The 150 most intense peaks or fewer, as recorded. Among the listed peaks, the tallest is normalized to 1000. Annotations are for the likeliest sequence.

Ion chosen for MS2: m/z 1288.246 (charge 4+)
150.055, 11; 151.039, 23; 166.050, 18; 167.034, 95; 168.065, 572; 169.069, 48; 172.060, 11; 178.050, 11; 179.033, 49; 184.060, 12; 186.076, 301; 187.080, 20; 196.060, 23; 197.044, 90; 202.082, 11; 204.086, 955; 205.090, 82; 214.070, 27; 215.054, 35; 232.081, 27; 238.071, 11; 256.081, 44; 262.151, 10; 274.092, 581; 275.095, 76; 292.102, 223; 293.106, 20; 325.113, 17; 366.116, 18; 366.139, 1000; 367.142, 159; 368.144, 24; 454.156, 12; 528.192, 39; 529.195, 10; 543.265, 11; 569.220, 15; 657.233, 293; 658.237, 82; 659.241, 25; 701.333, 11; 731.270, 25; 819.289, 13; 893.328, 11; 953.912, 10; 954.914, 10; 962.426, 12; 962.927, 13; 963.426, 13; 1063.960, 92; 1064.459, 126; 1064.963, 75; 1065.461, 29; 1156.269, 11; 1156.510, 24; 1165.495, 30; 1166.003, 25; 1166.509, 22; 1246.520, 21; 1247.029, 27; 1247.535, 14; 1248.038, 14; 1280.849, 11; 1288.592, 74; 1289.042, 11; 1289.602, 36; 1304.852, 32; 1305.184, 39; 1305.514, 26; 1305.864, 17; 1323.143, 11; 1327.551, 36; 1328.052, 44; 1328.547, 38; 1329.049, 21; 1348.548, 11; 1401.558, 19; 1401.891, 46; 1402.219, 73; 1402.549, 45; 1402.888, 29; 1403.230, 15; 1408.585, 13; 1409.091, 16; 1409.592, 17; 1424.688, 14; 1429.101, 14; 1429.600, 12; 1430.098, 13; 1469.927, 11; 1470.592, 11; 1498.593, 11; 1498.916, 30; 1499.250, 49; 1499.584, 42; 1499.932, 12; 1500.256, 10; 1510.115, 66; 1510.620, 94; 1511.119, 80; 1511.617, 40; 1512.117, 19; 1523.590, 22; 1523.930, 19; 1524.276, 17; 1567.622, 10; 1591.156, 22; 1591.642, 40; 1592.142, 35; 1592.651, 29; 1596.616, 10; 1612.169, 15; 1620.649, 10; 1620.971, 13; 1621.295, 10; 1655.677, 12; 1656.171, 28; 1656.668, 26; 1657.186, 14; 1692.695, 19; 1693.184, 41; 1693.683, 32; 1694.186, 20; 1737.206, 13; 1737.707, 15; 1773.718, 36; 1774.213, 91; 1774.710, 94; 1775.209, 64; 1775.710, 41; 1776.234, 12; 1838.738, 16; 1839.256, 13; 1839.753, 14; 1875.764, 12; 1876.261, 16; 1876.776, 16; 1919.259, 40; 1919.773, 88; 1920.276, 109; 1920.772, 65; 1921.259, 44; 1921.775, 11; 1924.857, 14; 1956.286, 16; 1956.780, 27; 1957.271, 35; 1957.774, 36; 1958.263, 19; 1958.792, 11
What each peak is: 262.15 -> y2 +SR, 543.27 -> y5 +SGH, 701.33 -> y7 +SA, 202.08 -> b2 +NS, 168.07 -> ox HexNAc-2H2O, 186.08 -> ox HexNAc-H2O, 204.09 -> ox HexNAc, 274.09 -> ox NeuAc-H2O, 292.10 -> ox NeuAc, 366.14 -> ox HexHexNAc, 528.19 -> ox Hex2HexNAc, 657.23 -> ox HexHexNAcNeuAc, 962.43 -> Y0++, 1063.96 -> Y1++, 1165.50 -> Y2++, 1246.52 -> Y3++, 1327.55 -> Y4++, 1408.59 -> Y5++, 169.07 -> ox HexNAc-2H2O 13C, 187.08 -> ox HexNAc-H2O 13C, 205.09 -> ox HexNAc 13C, 275.10 -> ox NeuAc-H2O 13C, 293.11 -> ox NeuAc 13C, 367.14 -> ox HexHexNAc 13C, 368.14 -> ox HexHexNAc 13C2, 529.20 -> ox Hex2HexNAc 13C, 658.24 -> ox HexHexNAcNeuAc 13C, 659.24 -> ox HexHexNAcNeuAc 13C2, 962.93 -> Y0++ 13C, 963.43 -> Y0++ 13C2, 1064.46 -> Y1++ 13C, 1064.96 -> Y1++ 13C2, 1065.46 -> Y1++ 13C3, 1166.00 -> Y2++ 13C, 1166.51 -> Y2++ 13C2, 1247.03 -> Y3++ 13C, 1247.54 -> Y3++ 13C2, 1248.04 -> Y3++ 13C3, 1328.05 -> Y4++ 13C, 1328.55 -> Y4++ 13C2, 1329.05 -> Y4++ 13C3, 1409.09 -> Y5++ 13C, 1409.59 -> Y5++ 13C2
First choice: NSGLYTC[Carbamidomethyl]QAN[Glycan:HexNAc6Hex7NeuAc3]NSASGHSR - 90%
Neutral mass: 5148.955 Da
Stretches of unproven order: N1-S2, G3-N11, S12-A13, S14-H16, S17-R18

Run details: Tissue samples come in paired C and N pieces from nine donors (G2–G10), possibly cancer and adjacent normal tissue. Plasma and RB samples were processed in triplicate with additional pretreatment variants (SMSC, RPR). Proteolytic enzyme: trypsin. MS/MS fragmentation: HCD.